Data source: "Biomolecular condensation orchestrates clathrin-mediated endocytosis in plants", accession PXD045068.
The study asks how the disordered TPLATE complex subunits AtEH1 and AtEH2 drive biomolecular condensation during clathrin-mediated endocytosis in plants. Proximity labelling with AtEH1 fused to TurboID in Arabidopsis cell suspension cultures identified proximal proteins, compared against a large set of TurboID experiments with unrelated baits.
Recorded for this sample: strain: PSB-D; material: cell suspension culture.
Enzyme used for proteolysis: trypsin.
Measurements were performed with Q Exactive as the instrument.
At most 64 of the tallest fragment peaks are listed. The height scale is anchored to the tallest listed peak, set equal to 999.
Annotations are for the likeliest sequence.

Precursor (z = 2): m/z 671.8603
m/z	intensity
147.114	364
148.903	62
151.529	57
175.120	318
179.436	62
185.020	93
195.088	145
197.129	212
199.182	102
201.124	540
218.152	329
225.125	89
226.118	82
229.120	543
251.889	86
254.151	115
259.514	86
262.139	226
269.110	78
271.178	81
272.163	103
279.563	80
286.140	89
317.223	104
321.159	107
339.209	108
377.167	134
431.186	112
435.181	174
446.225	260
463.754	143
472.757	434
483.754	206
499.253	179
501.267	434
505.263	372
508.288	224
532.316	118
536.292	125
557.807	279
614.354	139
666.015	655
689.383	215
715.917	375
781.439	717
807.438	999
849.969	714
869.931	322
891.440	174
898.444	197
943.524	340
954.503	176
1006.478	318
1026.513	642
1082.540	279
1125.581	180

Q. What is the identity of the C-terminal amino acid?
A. Lysine [K].

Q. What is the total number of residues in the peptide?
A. Length: 13 residues.

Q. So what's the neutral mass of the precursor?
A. By the relation M = (m/z − 1.00728) × 2, M is 1341.706 Da.

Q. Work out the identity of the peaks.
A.
y1: 147.11
y2: 218.15
y3: 317.22
y8: 807.44
y9++: 472.76
y10++: 501.27
y11++: 557.81
y12++: 614.35
b2: 229.12
b5: 536.29
b9: 898.44
b10: 1026.51
b11: 1125.58
y9-H2O++: 463.75
a2: 201.12

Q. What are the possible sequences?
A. DLLGHGTFGQVAK
Match confidence: 99%